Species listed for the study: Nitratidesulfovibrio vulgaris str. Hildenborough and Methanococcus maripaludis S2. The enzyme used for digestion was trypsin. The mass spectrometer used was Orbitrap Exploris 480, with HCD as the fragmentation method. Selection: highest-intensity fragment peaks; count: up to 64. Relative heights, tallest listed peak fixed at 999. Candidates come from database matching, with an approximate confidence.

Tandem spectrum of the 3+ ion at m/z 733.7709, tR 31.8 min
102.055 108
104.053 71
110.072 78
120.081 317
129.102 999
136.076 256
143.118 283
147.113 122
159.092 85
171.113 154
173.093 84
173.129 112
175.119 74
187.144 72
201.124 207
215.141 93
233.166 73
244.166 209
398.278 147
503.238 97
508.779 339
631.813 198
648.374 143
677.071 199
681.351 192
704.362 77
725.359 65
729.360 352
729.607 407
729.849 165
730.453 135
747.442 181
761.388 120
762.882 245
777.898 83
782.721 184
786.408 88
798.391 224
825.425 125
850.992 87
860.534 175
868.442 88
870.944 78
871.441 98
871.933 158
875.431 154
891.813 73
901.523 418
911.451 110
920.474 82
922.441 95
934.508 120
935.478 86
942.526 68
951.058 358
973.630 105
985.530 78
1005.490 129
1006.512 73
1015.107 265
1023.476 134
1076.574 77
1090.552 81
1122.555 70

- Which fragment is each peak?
  147.113 y1 +K, 244.166 y2 +P, 648.374 y5 +FEK, 747.442 y6 +V, 860.534 y7 +L, 850.992 y14²⁺, 901.523 y15²⁺ +T, 951.058 y16²⁺ +V, 1015.107 y17²⁺ +K, 677.071 y17³⁺, 171.113 b2 +AV, 398.278 b4 +KV, 129.102 y1-H2O, 143.118 a2, 102.055 immonium E, 120.081 immonium F

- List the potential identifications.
  AVKVTIELEDKLLVFEKPK
Confidence: very high, 99%
Not ruled out: -